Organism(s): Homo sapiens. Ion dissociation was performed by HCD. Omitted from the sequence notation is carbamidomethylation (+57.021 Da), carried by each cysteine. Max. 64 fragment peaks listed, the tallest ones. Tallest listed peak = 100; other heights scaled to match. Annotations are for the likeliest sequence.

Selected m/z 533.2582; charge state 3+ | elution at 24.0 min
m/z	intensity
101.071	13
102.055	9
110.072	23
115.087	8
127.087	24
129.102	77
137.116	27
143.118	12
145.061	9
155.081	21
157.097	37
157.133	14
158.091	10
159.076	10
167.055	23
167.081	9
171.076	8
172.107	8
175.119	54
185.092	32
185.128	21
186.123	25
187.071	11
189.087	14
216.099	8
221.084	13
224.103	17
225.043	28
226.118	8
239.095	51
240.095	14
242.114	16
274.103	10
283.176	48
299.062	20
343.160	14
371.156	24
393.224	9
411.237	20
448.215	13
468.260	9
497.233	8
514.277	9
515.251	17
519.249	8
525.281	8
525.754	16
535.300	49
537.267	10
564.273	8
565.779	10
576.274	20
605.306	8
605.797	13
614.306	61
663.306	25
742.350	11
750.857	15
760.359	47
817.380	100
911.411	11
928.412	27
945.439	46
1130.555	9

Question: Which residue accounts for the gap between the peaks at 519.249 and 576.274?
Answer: A difference of 57.025 is observed; it matches glycine (G), residue mass 57.021.

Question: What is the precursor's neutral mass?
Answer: Using (m/z − 1.00728) × 3, the mass is 1596.753 Da.

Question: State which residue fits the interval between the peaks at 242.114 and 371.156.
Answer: The difference is 129.042, which corresponds to glutamate (E), residue mass 129.043.

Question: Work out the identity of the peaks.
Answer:
imm(Q)	101.071
imm(E)	102.055
int. PG-CO	127.087
int. SG	145.061
int. PG	155.081
a2	157.097
y1-NH3	158.091
int. AS	159.076
b2-H2O	167.081
y1	175.119
b2	185.092
int. GK	186.123
int. GE	187.071
y4-NH3++	216.099
b3-H2O	224.103
b3	242.114
int. SGE	274.103
int. PGK	283.176
a4	343.160
b4	371.156
int. PGKQ	411.237
y4	448.215
int. PGKQG	468.260
y5	519.249
y11++	537.267
y12++	565.779
y6	576.274
y13-H2O++	605.306
y13-NH3++	605.797
y13++	614.306
y7	663.306
y8-H2O	742.350
y16++	750.857
y8	760.359
y9	817.380
y10-NH3	928.412
y10	945.439
y12	1130.555

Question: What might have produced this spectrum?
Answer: PSGEPGKQGPSGASGER (prob. 99%)

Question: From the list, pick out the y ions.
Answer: y1, y4, y5, y6, y7, y8, y9, y10, y11, y12, y13 and y16.

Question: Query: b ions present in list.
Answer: b2, b3 and b4.

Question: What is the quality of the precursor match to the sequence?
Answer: +2.2 ppm, based on a calculated m/z of 533.2570.

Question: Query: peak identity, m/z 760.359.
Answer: m/z 760.359 is due to y8, that is, the last 8 residues (PSGASGER), charge 1+.